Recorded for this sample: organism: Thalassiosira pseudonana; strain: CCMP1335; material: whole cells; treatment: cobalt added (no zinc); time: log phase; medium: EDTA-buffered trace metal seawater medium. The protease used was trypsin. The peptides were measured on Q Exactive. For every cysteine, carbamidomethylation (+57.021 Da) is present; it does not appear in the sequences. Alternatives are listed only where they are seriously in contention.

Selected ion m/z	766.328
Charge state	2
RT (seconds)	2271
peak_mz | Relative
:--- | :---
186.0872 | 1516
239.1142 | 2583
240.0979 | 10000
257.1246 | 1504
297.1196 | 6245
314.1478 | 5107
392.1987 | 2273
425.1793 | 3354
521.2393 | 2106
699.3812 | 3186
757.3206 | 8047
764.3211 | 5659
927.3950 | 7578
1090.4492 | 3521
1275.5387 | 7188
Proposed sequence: QQGQYYNEENMK
Match probability: 0.99
Modified residues: none | Bond coverage: 7 of 11 | From protein: Uncharacterized protein (THAPSDRAFT_22734, B8C2W5) | Position in protein: 278-289
Peak labels: 392.20 [y3], 521.24 [y4], 764.32 [y6], 927.40 [y7], 1090.45 [y8], 1275.54 [y10], 257.12 [b2], 314.15 [b3], 239.11 [b2-H2O], 240.10 [b2-NH3], 297.12 [b3-NH3], 425.18 [b4-NH3], 757.32 [precursor-H2O²⁺], 186.09 [internal QG]